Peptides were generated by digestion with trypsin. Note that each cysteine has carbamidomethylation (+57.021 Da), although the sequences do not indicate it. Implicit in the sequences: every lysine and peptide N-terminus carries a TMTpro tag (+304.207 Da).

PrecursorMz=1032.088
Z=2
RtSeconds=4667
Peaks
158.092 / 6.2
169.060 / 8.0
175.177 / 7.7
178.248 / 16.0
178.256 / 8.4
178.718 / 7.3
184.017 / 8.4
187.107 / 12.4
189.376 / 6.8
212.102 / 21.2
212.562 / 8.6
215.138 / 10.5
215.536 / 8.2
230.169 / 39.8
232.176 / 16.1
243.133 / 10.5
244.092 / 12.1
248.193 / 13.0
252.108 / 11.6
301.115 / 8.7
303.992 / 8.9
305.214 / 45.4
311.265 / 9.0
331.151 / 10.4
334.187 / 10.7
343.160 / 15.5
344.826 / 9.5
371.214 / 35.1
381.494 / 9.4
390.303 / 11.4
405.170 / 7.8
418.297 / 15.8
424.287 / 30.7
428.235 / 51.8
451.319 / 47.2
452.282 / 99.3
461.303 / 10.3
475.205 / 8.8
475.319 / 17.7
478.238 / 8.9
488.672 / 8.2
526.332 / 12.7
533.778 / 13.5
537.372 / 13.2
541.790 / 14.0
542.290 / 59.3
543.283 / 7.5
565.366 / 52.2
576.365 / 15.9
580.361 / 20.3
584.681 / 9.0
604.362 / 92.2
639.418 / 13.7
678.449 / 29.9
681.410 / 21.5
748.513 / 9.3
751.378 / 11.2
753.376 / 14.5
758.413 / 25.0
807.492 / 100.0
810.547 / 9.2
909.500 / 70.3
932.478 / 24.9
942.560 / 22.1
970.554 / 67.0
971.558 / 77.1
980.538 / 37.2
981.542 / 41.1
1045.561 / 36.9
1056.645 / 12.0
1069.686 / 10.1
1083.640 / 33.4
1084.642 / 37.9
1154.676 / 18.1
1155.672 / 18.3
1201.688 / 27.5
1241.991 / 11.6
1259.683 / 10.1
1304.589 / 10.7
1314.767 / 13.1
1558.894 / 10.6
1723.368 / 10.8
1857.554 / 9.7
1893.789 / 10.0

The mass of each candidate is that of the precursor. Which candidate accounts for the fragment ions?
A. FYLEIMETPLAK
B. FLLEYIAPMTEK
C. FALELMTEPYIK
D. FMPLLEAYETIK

Answer: B

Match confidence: 0.99
Fragment annotation:
807.492 → b4
452.282 → b1
971.558 → b5 M+1
909.500 → y5
970.554 → b5
565.366 → b2
451.319 → y1
305.214 → intact tag
981.542 → y6 M+1
1084.642 → b6 M+1
980.538 → y6
1083.640 → b6
424.287 → a1
678.449 → b3
942.560 → a5
681.410 → y3
580.361 → y2
1155.672 → b7 M+1
1154.676 → b7
537.372 → a2